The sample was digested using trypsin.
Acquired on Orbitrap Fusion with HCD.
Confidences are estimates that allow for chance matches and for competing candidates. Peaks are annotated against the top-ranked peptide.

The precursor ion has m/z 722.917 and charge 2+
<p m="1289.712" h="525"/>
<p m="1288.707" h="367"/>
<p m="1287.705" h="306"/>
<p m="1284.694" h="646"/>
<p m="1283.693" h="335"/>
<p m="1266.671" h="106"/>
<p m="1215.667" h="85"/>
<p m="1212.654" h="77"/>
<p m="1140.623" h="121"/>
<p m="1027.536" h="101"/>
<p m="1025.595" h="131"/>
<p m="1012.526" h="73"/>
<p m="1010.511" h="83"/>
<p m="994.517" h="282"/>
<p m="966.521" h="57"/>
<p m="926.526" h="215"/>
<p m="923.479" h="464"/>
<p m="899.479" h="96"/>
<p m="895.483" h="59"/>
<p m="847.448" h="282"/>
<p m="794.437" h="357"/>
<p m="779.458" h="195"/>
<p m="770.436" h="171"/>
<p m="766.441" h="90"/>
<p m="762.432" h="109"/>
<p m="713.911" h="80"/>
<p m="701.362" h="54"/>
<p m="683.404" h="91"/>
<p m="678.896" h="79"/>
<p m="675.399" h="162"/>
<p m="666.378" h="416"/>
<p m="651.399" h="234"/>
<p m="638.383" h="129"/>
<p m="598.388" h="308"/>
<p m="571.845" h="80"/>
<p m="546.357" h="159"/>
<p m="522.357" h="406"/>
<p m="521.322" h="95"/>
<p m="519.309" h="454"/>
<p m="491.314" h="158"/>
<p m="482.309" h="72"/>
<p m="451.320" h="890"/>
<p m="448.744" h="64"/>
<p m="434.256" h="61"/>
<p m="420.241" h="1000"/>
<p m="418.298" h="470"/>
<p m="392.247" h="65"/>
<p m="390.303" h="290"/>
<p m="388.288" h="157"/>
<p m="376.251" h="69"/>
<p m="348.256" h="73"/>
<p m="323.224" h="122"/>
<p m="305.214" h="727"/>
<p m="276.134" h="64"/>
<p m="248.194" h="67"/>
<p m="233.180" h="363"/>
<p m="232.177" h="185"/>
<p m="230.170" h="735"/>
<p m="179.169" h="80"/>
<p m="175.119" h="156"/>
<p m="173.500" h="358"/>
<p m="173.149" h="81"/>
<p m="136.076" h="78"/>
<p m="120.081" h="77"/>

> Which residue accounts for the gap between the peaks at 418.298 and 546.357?
Peak-to-peak difference 128.059; matches glutamine (Q), residue mass 128.059.

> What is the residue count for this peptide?
A total of 7 residues.

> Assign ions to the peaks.
451.32  y1
598.39  y2
770.44  y4
899.48  y5
1027.54  y6
418.30  b1
546.36  b2
675.40  b3
847.45  b5
994.52  b6
1010.51  y6-NH3
390.30  a1
966.52  a6
713.91  parent-H2O^2+
120.08  imm(F)
305.21  whole tag

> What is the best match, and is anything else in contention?
[TMTpro]-IQEGDFK[TMTpro]
Match confidence: fairly confident, 95%